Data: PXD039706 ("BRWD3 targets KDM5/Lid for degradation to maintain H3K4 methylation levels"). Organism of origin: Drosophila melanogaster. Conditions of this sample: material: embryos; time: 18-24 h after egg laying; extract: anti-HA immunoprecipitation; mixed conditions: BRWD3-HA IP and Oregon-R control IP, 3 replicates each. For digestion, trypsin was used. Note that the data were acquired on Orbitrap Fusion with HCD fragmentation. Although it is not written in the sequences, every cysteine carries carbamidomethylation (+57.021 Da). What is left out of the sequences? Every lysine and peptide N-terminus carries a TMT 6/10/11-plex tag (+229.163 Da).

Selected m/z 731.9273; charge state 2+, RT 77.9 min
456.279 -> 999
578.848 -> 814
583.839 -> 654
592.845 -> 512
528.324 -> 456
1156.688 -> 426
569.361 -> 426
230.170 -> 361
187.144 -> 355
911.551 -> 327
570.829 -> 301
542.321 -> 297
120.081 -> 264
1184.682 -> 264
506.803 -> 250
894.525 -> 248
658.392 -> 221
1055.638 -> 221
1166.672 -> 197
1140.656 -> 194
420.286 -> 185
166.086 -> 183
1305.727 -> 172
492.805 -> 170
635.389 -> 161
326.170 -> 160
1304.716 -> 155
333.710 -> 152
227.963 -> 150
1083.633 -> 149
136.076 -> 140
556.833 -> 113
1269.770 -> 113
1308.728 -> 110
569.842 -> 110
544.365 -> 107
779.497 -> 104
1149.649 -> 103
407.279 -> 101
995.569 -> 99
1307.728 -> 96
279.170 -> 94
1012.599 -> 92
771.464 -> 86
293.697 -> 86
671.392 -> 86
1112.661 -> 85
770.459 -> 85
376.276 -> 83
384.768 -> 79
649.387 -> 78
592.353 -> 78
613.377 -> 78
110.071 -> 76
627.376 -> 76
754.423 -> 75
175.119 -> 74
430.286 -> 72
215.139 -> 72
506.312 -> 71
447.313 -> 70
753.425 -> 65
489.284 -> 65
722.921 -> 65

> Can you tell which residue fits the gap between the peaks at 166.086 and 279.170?
The step is 113.084; leucine or isoleucine (L/I) has residue mass 113.084 and matches it.

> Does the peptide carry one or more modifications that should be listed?
No reportable modification.

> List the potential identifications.
SIRPLDTATIF (99%)

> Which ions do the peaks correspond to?
  166.09 y1
  279.17 y2
  430.29 b2
  911.55 b6
  456.28 b6++
  1012.60 b7
  506.80 b7++
  1083.63 b8
  542.32 b8++
  1184.68 b9
  592.85 b9++
  649.39 b10++
  569.36 b3-NH3
  779.50 b5-NH3
  894.53 b6-NH3
  995.57 b7-NH3
  1166.67 b9-H2O
  583.84 b9-H2O++
  1055.64 a8
  1156.69 a9
  722.92 prec-H2O++
  187.14 TI-CO internal
  215.14 TI internal
  326.17 PLD internal
  120.08 immonium F
  230.17 intact tag

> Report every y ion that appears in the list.
y1 and y2.

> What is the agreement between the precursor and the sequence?
Calc. m/z 731.9270, error +0.4 ppm.

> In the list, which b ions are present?
b2, b6, b7, b8, b9 and b10.